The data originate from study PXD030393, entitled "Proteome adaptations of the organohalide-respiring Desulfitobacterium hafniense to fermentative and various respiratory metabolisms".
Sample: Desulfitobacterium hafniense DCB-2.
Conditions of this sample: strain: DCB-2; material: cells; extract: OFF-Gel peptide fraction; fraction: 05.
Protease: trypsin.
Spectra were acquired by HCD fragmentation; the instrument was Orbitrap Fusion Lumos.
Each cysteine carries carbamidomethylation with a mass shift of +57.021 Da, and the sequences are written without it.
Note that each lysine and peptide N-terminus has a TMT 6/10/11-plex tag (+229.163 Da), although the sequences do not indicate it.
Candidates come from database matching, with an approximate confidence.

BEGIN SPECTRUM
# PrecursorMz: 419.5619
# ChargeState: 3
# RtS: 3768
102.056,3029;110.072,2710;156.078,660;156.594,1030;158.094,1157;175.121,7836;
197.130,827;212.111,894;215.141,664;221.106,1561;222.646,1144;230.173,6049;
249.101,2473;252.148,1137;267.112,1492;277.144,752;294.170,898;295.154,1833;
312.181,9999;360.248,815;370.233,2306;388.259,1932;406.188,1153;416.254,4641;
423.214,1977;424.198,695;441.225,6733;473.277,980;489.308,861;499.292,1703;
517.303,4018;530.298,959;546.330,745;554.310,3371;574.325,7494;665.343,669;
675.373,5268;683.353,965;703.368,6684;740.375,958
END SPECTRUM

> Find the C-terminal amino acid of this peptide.
Arginine, symbol R.

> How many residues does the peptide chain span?
Its length is 8 residues.

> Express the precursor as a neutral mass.
The neutral mass is 1255.664 Da, from (m/z − 1.00728) × 3.

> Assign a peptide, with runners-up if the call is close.
WTGEIEHR - 99%

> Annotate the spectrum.
102.056 E immonium, 110.072 H immonium, 156.594 y(2) 2+, 158.094 y(1)-NH3, 175.121 y(1), 212.111 y(3)-H2O 2+, 230.173 tag ion, 249.101 internal EH-H2O, 267.112 internal EH, 294.170 y(2)-H2O, 295.154 y(2)-NH3, 312.181 y(2), 388.259 a(1), 416.254 b(1), 423.214 y(3)-H2O, 424.198 y(3)-NH3, 441.225 y(3), 489.308 a(2), 499.292 b(2)-H2O, 517.303 b(2), 546.330 a(3), 554.310 y(4), 574.325 b(3), 665.343 y(5)-H2O, 675.373 a(4), 683.353 y(5), 703.368 b(4), 740.375 y(6)